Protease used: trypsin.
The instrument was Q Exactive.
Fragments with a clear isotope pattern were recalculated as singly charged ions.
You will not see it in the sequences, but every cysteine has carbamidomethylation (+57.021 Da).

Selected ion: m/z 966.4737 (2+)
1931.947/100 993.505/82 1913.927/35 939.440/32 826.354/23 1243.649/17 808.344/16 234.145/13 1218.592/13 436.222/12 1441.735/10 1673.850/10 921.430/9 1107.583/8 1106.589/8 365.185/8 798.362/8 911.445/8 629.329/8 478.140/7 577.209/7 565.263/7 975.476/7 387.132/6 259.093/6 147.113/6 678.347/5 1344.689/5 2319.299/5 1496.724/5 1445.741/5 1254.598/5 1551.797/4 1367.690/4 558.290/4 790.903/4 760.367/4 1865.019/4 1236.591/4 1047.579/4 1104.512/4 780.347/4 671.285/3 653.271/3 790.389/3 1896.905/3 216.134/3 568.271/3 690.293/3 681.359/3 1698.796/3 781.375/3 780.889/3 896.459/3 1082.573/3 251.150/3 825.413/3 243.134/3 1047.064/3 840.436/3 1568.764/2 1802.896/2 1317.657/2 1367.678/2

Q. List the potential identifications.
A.
* EELDTTHIPAFLEAMSK (99%)

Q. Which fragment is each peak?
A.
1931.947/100 [p] 993.505/82 [y9] 1913.927/35 [unknown] 939.440/32 [b8] 826.354/23 [b7] 1243.649/17 [y11] 808.344/16 [b7-H2O] 234.145/13 [y2] 1218.592/13 [unknown] 436.222/12 [y4] 1441.735/10 [unknown] 1673.850/10 [y15] 921.430/9 [b8-H2O] 1107.583/8 [unknown] 1106.589/8 [y10] 365.185/8 [y3] 798.362/8 [a7] 911.445/8 [a8] 629.329/8 [int(PAFLEA)] 478.140/7 [unknown] 577.209/7 [unknown] 565.263/7 [y5] 975.476/7 [unknown] 387.132/6 [unknown] 259.093/6 [b2] 147.113/6 [y1] 678.347/5 [y6] 1344.689/5 [y12] 2319.299/5 [unknown] 1496.724/5 [b13] 1445.741/5 [y13] 1254.598/5 [b11] 1551.797/4 [unknown] 1367.690/4 [unknown] 558.290/4 [int(PAFLE)] 790.903/4 [unknown] 760.367/4 [unknown] 1865.019/4 [unknown] 1236.591/4 [b11-H2O] 1047.579/4 [unknown] 1104.512/4 [unknown] 780.347/4 [unknown] 671.285/3 [b6-H2O] 653.271/3 [unknown] 790.389/3 [unknown] 1896.905/3 [unknown] 216.134/3 [y2-H2O] 568.271/3 [unknown] 690.293/3 [unknown] 681.359/3 [unknown] 1698.796/3 [b15] 781.375/3 [unknown] 780.889/3 [y14++] 896.459/3 [y8] 1082.573/3 [unknown] 251.150/3 [int(HI)] 825.413/3 [y7] 243.134/3 [int(EL)] 1047.064/3 [unknown] 840.436/3 [unknown] 1568.764/2 [unknown] 1802.896/2 [y16] 1317.657/2 [unknown] 1367.678/2 [b12]

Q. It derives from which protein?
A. Glutathione transferase (NEMVEDRAFT_v1g113255, A7SCI4), residues 124 to 140.

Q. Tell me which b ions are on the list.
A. b2, b7, b8, b11, b12, b13 and b15.

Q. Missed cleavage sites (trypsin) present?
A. No.